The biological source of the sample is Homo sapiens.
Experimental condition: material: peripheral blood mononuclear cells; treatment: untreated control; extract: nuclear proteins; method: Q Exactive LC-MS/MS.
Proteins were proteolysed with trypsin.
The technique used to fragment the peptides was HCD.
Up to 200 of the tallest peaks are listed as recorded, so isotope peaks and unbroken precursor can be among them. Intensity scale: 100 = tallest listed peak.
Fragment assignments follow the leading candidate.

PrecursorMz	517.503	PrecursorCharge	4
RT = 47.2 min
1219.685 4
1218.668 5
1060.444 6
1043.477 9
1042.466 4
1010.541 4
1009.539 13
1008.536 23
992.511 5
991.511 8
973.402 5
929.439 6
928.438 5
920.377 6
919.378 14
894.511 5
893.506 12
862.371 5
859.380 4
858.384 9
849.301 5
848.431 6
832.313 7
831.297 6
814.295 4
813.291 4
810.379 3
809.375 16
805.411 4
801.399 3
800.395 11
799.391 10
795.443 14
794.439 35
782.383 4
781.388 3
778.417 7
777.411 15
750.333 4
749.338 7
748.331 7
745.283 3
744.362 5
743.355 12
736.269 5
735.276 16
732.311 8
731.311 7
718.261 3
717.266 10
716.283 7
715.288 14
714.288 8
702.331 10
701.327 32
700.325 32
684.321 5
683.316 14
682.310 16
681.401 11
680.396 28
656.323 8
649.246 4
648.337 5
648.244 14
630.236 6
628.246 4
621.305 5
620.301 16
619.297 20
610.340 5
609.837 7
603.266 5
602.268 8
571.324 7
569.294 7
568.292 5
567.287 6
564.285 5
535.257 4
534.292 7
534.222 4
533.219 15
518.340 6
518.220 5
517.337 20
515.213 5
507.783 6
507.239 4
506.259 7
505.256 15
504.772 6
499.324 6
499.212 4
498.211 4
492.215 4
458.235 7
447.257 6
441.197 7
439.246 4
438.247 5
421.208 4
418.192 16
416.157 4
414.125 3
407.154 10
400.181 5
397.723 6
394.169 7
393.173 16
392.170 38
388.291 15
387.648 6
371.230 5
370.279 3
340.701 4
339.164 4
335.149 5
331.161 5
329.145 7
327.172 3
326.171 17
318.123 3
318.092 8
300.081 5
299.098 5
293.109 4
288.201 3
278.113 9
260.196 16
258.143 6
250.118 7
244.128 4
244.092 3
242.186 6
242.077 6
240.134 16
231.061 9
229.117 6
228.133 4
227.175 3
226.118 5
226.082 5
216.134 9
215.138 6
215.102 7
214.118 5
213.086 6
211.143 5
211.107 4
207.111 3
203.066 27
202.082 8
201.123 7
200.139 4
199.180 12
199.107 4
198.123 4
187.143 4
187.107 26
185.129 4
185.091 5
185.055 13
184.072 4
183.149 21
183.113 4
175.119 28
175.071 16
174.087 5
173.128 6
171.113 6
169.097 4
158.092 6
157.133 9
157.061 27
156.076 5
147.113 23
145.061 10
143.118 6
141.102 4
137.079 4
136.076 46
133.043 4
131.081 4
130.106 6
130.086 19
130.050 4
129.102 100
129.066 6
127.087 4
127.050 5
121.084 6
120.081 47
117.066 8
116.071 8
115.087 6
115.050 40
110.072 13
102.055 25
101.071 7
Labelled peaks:
m/z 147.113: y1
m/z 260.196: y2
m/z 388.291: y3
m/z 680.396: y5
m/z 340.701: y5^2
m/z 794.439: y6
m/z 397.723: y6^2
m/z 893.506: y7
m/z 447.257: y7^2
m/z 1008.536: y8
m/z 504.772: y8^2
m/z 1218.668: y10
m/z 609.837: y10^2
m/z 115.050: b2
m/z 202.082: b3
m/z 129.102: y1-H2O
m/z 130.086: y1-NH3
m/z 242.186: y2-H2O
m/z 370.279: y3-H2O
m/z 499.324: y4-H2O
m/z 777.411: y6-NH3
m/z 991.511: y8-NH3
m/z 184.072: b3-H2O
m/z 299.098: b4-H2O
m/z 414.125: b5-H2O
m/z 717.266: b8-NH3
m/z 416.157: b9-H2O^2
m/z 174.087: a3
m/z 300.081: internal SDD-H2O
m/z 318.092: internal SDD
m/z 326.171: internal DPI
m/z 329.145: internal DVN
m/z 331.161: internal SKD
m/z 371.230: internal EKL
m/z 407.154: internal NYE
m/z 418.192: internal DSSK
m/z 421.208: internal YEK
m/z 441.197: internal DPID
m/z 534.292: internal YEKL
m/z 102.055: E immonium
m/z 136.076: Y immonium
m/z 130.106: y1-H2O 13C
m/z 137.079: Y immonium 13C
m/z 327.172: internal DPI 13C
m/z 610.340: y10^2 13C
m/z 681.401: y5 13C
m/z 778.417: y6-NH3 13C
m/z 795.443: y6 13C
m/z 894.511: y7 13C
m/z 992.511: y8-NH3 13C
m/z 1009.539: y8 13C
m/z 1010.541: y8 13C2
Shortlist:
* GGSDDSSKDPIDVNYEKLK, probability 99%
Mods: none; Molecular formula: C87H139N23O35; Bond coverage: 10 of 18; Organism: Homo sapiens; Precursor neutral mass: 2065.983 Da; Residues whose order the peaks leave open: D4-D9, P10-I11, Y15-E16